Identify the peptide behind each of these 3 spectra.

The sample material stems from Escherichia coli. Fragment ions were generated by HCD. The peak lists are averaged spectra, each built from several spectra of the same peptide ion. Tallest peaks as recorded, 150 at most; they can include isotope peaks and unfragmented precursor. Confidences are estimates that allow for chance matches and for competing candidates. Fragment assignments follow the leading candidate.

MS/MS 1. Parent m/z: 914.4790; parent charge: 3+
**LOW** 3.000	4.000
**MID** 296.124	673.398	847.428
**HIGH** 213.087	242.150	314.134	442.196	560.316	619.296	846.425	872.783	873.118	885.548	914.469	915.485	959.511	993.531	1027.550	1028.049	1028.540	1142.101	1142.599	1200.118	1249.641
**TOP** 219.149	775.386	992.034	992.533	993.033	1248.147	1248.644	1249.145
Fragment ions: 619.296 = y(5); 775.386 = y(7) +GV; 846.425 = y(8) +A; 959.511 = y(9) +L; 992.034 = y(18)²⁺; 1027.550 = y(19)²⁺ +A; 1142.101 = y(21)²⁺ +TQ; 1248.147 = y(23)²⁺ +PD; 219.149 = a(2); 914.469 = prec³⁺; 213.087 = internal PD; 242.150 = internal LAG; 296.124 = internal PDT-H2O; 314.134 = internal PDT; 442.196 = internal PDTQ; 847.428 = y(8) M+1; 992.533 = y(18)²⁺ M+1; 993.033 = y(18)²⁺ M+2; 993.531 = y(18)²⁺ M+3; 1028.049 = y(19)²⁺ M+1; 1028.540 = y(19)²⁺ M+2; 1142.599 = y(21)²⁺ M+1; 1248.644 = y(23)²⁺ M+1; 1249.145 = y(23)²⁺ M+2; 1249.641 = y(23)²⁺ M+3
ID: FVPDTQAPLGIRQDLMLAGVIC(cam)GNR (confidence 0.90)
Molecular formula: C119H197N35O35S2
Bond coverage: 8 of 24
From protein: Phenylalanine--tRNA ligase beta subunit (pheT, P07395)
Position in protein: 576-600
Order not shown by the fragments: F1-V2, P3-D4, T5-Q6, P8-M16, G19-V20, I21-R25

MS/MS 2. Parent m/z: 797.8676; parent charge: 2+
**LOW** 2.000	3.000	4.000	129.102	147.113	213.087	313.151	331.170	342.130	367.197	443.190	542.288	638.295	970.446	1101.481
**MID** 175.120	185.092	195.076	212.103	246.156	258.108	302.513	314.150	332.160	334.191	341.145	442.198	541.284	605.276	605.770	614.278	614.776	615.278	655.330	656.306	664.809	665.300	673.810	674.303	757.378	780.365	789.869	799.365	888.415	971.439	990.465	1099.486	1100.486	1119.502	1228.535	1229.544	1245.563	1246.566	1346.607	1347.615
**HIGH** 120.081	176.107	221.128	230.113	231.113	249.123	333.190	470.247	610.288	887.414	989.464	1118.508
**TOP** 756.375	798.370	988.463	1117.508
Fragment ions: 175.120 = y(1) +R; 246.156 = y(2) +A; 333.190 = y(3) +S; 470.247 = y(4) +H; 541.284 = y(5) +A; 655.330 = y(6) +N; 756.375 = y(7) +T; 887.414 = y(8) +M; 988.463 = y(9) +T; 1117.508 = y(10) +E; 1245.563 = y(11) +Q; 1346.607 = y(12) +T; 673.810 = y(12)²⁺; 249.123 = b(2) +FT; 638.295 = y(6)-NH3; 970.446 = y(9)-H2O; 971.439 = y(9)-NH3; 1099.486 = y(10)-H2O; 1228.535 = y(11)-NH3; 614.278 = y(11)-H2O²⁺; 614.776 = y(11)-NH3²⁺; 664.809 = y(12)-H2O²⁺; 665.300 = y(12)-NH3²⁺; 231.113 = b(2)-H2O; 332.160 = b(3)-H2O; 221.128 = a(2); 212.103 = internal TQ-H2O; 230.113 = internal TQ; 258.108 = internal QE; 120.081 = immonium F; 334.191 = y(3) M+1; 542.288 = y(5) M+1; 615.278 = y(11)-NH3²⁺ M+1; 674.303 = y(12)²⁺ M+1; 757.378 = y(7) M+1; 888.415 = y(8) M+1; 989.464 = y(9) M+1; 990.465 = y(9) M+2; 1100.486 = y(10)-H2O M+1; 1101.481 = y(10)-H2O M+2; 1118.508 = y(10) M+1; 1119.502 = y(10) M+2; 1229.544 = y(11)-NH3 M+1; 1246.566 = y(11) M+1; 1347.615 = y(12) M+1
ID: FTTQETMTNAHSAR (confidence 0.99)
Molecular formula: C65H103N21O24S
Bond coverage: 12 of 13
From protein: Glucose-6-phosphate isomerase (pgi, P0A6T1)
Position in protein: 210-223
Order not shown by the fragments: F1-T2

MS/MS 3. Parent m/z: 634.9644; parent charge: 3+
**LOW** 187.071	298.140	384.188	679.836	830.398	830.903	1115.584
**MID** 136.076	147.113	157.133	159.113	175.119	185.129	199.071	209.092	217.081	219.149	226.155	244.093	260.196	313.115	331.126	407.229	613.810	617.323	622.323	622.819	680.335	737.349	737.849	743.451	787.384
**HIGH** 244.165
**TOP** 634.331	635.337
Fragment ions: 147.113 = y(1) +K; 260.196 = y(2) +L; 743.451 = y(6); 1115.584 = y(10); 622.323 = y(11)²⁺ +Q; 679.836 = y(12)²⁺ +D; 737.349 = y(13)²⁺ +N(deam); 830.398 = y(15)²⁺ +SV; 244.093 = b(3) +GGE; 331.126 = b(4) +S; 613.810 = y(11)-NH3²⁺; 313.115 = b(4)-H2O; 622.819 = y(11)²⁺ M+1; 737.849 = y(13)²⁺ M+1; 830.903 = y(15)²⁺ M+1
ID: GGESVN(deam)DQGAEDQRQALK (confidence 0.99)
Molecular formula: C75H123N25O33
Bond coverage: 9 of 17
From protein: Chaperone protein ClpB (clpB, P63284)
Position in protein: 145-162
Order not shown by the fragments: G1-E3, G9-D12, Q13-A16